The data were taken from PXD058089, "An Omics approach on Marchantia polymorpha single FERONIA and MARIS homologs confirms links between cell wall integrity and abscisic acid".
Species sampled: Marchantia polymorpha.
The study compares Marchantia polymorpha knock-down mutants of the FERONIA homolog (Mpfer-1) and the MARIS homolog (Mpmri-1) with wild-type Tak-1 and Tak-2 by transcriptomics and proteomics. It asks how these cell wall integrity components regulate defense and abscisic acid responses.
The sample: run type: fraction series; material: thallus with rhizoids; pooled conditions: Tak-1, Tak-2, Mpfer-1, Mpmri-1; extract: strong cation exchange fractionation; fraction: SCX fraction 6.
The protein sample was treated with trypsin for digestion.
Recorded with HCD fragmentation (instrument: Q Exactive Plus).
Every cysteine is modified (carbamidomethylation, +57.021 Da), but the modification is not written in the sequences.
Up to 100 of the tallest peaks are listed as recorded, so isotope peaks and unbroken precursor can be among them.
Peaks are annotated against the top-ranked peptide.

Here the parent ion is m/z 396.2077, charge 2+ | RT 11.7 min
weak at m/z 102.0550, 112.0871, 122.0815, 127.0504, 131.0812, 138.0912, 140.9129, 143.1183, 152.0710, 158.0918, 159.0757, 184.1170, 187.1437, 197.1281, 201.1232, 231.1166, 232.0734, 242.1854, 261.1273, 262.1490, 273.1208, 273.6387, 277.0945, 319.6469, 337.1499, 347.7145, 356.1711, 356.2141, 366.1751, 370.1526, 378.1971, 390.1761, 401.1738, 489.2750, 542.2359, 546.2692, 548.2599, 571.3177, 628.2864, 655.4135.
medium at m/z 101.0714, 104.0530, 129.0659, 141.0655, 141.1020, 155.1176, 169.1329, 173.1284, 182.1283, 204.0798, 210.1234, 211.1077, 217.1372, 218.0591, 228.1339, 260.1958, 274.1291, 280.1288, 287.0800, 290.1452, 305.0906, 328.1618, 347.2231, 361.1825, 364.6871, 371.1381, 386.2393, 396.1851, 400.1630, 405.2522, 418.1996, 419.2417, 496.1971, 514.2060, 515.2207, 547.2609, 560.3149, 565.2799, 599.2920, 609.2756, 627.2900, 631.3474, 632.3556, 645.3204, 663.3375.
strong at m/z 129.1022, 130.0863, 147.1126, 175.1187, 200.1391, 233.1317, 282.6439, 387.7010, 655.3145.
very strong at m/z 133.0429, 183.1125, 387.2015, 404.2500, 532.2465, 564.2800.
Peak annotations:
  147.1126 y1
  260.1958 y2
  404.2500 y4
  564.2800 y5
  282.6439 y5(2+)
  228.1339 b2
  129.1022 y1-H2O
  130.0863 y1-NH3
  242.1854 y2-H2O
  386.2393 y4-H2O
  546.2692 y5-H2O
  273.6387 y5-H2O(2+)
  274.1291 y5-NH3(2+)
  210.1234 b2-H2O
  211.1077 b2-NH3
  370.1526 b3-H2O
  371.1381 b3-NH3
  514.2060 b5-H2O
  627.2900 b6-H2O
  101.0714 a1
  200.1391 a2
  387.2015 prec-H2O(2+)
  173.1284 internal SL-CO
  183.1125 internal SL-H2O
  201.1232 internal SL
  218.0591 internal CG
  287.0800 internal CGS-H2O
  305.0906 internal CGS
  133.0429 immonium C(cam)
  184.1170 internal SL-H2O+i
  387.7010 prec-H2O(2+)+i
  405.2522 y4+i
  565.2799 y5+i
Possible identities:
* QVCGSLK (confidence 0.99)
Mods: only the fixed ones | Elemental formula: C32H58N10O11S | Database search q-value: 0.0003 | From protein: ATP synthase subunit alpha, mitochondrial (ATPA, P26854) | Residues: 387-393 | Species: Marchantia polymorpha | Observed mass: 790.401 Da | Residues whose order the peaks leave open: Q1-V2, G4-S5